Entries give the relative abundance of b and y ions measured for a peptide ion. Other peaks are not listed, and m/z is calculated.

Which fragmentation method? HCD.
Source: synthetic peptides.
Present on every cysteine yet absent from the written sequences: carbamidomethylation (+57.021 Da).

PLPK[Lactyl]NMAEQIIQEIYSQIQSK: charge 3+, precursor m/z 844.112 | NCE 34
(147.1128 15%) [y1]
(181.6053 6%) [y3++]
(211.1441 15%) [b2]
(234.1448 34%) [y2]
(308.1969 2%) [b3]
(311.6816 5%) [b5++]
(362.2034 37%) [y3]
(377.2018 13%) [b6++]
(412.7204 24%) [b7++]
(475.2875 37%) [y4]
(477.2417 29%) [b8++]
(508.3130 23%) [b4]
(541.2710 14%) [b9++]
(597.8130 20%) [b10++]
(603.3461 18%) [y5]
(622.3559 31%) [b5]
(654.3550 4%) [b11++]
(690.3781 67%) [y6]
(725.4010 2%) [y12++]
(753.3964 39%) [b6]
(782.9056 8%) [b13++]
(824.4335 46%) [b7]
(853.4414 100%) [y7]
(953.4761 33%) [b8]
(966.5255 45%) [y8]
(1081.5347 98%) [b9]
(1095.5681 50%) [y9]
(1160.5963 3%) [y19++]
(1194.6188 54%) [b10]
(1223.6266 40%) [y10]
(1307.7028 18%) [b11]
(1336.7107 26%) [y11]
(1435.7614 3%) [b12]
(1449.7948 2%) [y12]
(1564.8040 3%) [b13]

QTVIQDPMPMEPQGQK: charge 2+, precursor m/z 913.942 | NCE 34
(147.1128 2%) [y1]
(230.1135 7%) [b2]
(275.1714 1%) [y2]
(329.1819 6%) [b3]
(332.1928 2%) [y3]
(442.2660 1%) [b4]
(557.3042 18%) [y5]
(686.3468 2%) [y6]
(914.4400 100%) [y8]
(1142.5333 13%) [y10]
(1257.5602 4%) [y11]
(1385.6188 2%) [y12]
(1498.7029 1%) [y13]

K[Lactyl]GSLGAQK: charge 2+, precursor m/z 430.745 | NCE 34
(147.1128 62%) [y1]
(258.1448 49%) [b2]
(275.1714 31%) [y2]
(302.1767 54%) [y6++]
(345.1768 2%) [b3]
(346.2085 100%) [y3]
(403.2299 5%) [y4]
(516.3140 2%) [y5]
(586.3195 1%) [b6]
(603.3461 6%) [y6]
(660.3675 31%) [y7]

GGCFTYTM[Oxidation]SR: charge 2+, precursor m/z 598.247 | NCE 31
(115.0502 10%) [b2]
(175.1190 32%) [y1]
(262.1510 16%) [y2]
(275.0808 8%) [b3]
(387.6762 1%) [y6++]
(409.1864 20%) [y3]
(510.2341 44%) [y4]
(673.2974 56%) [y5]
(774.3451 100%) [y6]
(921.4135 55%) [y7]

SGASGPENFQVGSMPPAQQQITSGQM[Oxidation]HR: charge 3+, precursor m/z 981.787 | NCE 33
(145.0608 6%) [b2]
(175.1190 15%) [y1]
(216.0979 8%) [b3]
(312.1779 6%) [y2]
(360.1514 4%) [b5]
(416.6902 4%) [y7++]
(457.2041 3%) [b6]
(459.2133 3%) [y3]
(586.2467 6%) [b7]
(644.2933 8%) [y5]
(700.2897 2%) [b8]
(731.3253 11%) [y6]
(749.3650 9%) [y13++]
(797.8914 100%) [y14++]
(832.3730 30%) [y7]
(847.3581 7%) [b9]
(863.4116 5%) [y15++]
(935.4384 6%) [y17++]
(945.4571 16%) [y8]
(975.4166 3%) [b10]
(984.9725 4%) [y18++]
(1073.5156 12%) [y9]
(1074.4851 8%) [b11]
(1201.5742 11%) [y10]
(1218.5386 3%) [b13]
(1329.6328 4%) [y11]
(1349.5791 3%) [b14]
(1400.6699 5%) [y12]
(1497.7227 8%) [y13]
(1594.7754 12%) [y14]

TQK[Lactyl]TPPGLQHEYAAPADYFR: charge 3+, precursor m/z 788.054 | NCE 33
(175.1190 11%) [y1]
(230.1135 20%) [b2]
(322.1874 1%) [y2]
(384.6874 2%) [y6++]
(430.2296 20%) [b3]
(448.2478 1%) [b8++]
(485.2507 20%) [y3]
(531.2773 5%) [b4]
(600.2776 2%) [y4]
(628.3301 1%) [b5]
(670.3069 3%) [y11++]
(671.3148 2%) [y5]
(768.3675 20%) [y6]
(819.3890 5%) [y14++]
(839.4046 10%) [y7]
(867.9153 25%) [y15++]
(910.4418 12%) [y8]
(916.4418 100%) [y16++]
(966.9656 11%) [y17++]
(1067.0237 4%) [y18++]
(1073.5051 20%) [y9]
(1094.5209 1%) [b19++]
(1202.5476 13%) [y10]
(1339.6066 12%) [y11]
(1467.6652 4%) [y12]
(1580.7493 1%) [y13]
(1637.7706 4%) [y14]
(1734.8235 7%) [y15]
(1831.8762 1%) [y16]

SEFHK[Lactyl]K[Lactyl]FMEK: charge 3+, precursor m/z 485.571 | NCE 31
(147.1128 90%) [y1]
(204.1016 1%) [y3++]
(217.0819 60%) [b2]
(276.1554 32%) [y2]
(277.6358 1%) [y4++]
(351.1663 2%) [b5++]
(364.1503 2%) [b3]
(377.6938 1%) [y5++]
(407.1959 27%) [y3]
(451.2243 8%) [b6++]
(477.7519 9%) [y6++]
(501.2092 7%) [b4]
(524.7585 2%) [b7++]
(546.2813 87%) [y7++]
(554.2643 34%) [y4]
(590.2788 1%) [b8++]
(619.8156 100%) [y8++]
(684.3369 14%) [y9++]
(701.3253 5%) [b5]
(754.3804 22%) [y5]
(901.4414 6%) [b6]
(954.4965 38%) [y6]
(1048.5098 3%) [b7]
(1091.5554 1%) [y7]
(1238.6238 1%) [y8]

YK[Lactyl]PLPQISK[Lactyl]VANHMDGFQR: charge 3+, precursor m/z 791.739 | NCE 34
(175.1190 49%) [y1]
(303.1775 7%) [y2]
(364.1867 57%) [b2]
(461.2395 7%) [b3]
(507.2674 61%) [y4]
(622.2944 14%) [y5]
(687.8328 13%) [y11++]
(731.3488 17%) [y12++]
(753.3348 25%) [y6]
(787.8908 10%) [y13++]
(851.9201 7%) [y14++]
(890.3937 33%) [y7]
(900.4465 100%) [y15++]
(956.9885 6%) [y16++]
(1004.4366 25%) [y8]
(1075.4738 48%) [y9]
(1174.5422 41%) [y10]
(1374.6583 24%) [y11]
(1461.6903 42%) [y12]
(1574.7744 17%) [y13]

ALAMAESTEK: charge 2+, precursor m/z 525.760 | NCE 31
(147.1128 13%) [y1]
(185.1284 98%) [b2]
(256.1656 37%) [b3]
(276.1554 7%) [y2]
(377.2031 10%) [y3]
(387.2061 2%) [b4]
(398.1813 6%) [y7++]
(433.6998 1%) [y8++]
(458.2432 2%) [b5]
(464.2351 24%) [y4]
(490.2419 4%) [y9++]
(593.2777 22%) [y5]
(664.3148 59%) [y6]
(795.3553 48%) [y7]
(866.3924 100%) [y8]
(979.4765 1%) [y9]

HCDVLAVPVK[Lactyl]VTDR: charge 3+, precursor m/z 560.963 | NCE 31
(175.1190 52%) [y1]
(391.1936 17%) [y3]
(395.2269 14%) [y6++]
(443.7533 81%) [y7++]
(490.2620 23%) [y4]
(690.3781 40%) [y5]
(789.4465 24%) [y6]
(795.3818 4%) [b7]
(886.4993 100%) [y7]
(985.5677 1%) [y8]
(1056.6047 1%) [y9]

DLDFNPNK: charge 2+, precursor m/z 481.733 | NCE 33
(147.1128 19%) [y1]
(229.1183 28%) [b2]
(261.1557 15%) [y2]
(344.1452 12%) [b3]
(358.2085 100%) [y3]
(472.2514 21%) [y4]
(619.3198 24%) [y5]
(734.3468 80%) [y6]